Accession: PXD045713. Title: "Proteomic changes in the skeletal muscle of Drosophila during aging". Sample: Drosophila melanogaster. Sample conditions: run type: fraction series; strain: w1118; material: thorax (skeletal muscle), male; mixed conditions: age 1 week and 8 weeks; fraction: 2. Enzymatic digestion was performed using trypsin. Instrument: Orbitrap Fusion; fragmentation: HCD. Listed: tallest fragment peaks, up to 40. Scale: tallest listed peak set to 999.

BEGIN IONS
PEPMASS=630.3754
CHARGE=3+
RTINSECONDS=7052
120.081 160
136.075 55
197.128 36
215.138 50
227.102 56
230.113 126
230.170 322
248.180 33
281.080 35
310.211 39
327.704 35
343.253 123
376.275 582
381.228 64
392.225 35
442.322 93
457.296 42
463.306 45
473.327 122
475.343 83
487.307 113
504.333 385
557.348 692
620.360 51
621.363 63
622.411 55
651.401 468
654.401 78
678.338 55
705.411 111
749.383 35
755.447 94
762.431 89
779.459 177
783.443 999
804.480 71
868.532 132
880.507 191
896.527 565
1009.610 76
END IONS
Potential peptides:
- (+229.16)-LVDPELITQFQK(+229.16), probability 0.99
Monoisotopic mass: 1888.1075 Da
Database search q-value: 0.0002
Protein: N(6)-adenosine-methyltransferase MT-A70-like protein (Mettl3, Q9VCE6)
Position in protein: 574-585
Protein's organism: Drosophila melanogaster
Neutral mass: 1888.104 Da
Residues the ladder does not order: none
Ion assignments:
376.28: y1 +K(+229.16)
504.33: y2 +Q
651.40: y3 +F
779.46: y4 +Q
880.51: y5 +T
343.25: b1 +(+229.16)-L
442.32: b2 +V
557.35: b3 +D
654.40: b4 +P
783.44: b5 +E
896.53: b6 +L
1009.61: b7 +I
487.31: y2-NH3
762.43: y4-NH3
755.45: a5
868.53: a6
197.13: internal IT-H2O
215.14: internal IT
227.10: internal PE
230.11: internal TQ
120.08: imm(F)
230.17: tag ion